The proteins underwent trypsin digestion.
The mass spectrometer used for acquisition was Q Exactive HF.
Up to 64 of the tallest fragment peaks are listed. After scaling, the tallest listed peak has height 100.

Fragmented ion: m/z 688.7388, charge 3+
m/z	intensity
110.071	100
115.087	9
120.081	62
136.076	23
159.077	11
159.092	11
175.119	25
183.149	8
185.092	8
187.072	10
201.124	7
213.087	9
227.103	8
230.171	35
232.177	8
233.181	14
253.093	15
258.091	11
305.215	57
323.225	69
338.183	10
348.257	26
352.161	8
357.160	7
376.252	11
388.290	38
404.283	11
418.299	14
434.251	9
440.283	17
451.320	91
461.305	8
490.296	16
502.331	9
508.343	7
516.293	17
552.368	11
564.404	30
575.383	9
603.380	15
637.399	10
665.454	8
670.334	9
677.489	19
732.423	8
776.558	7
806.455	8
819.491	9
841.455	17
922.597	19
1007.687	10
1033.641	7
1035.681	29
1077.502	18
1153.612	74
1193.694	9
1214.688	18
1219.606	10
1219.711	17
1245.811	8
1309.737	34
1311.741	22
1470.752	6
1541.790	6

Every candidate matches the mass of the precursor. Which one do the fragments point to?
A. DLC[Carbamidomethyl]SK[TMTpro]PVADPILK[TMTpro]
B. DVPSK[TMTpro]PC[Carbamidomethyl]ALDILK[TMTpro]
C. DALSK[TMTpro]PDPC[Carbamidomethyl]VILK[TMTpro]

Option: C; peptide: DALSK[TMTpro]PDPC[Carbamidomethyl]VILK[TMTpro].

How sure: confident
Annotated peaks: 159.077: a(2) | 187.072: b(2) | 305.215: cleaved tag | 451.320: y(1) | 516.293: b(7) 2+ | 564.404: y(2) | 677.489: y(3) | 776.558: y(4) | 819.491: b(5) | 1033.641: y(6)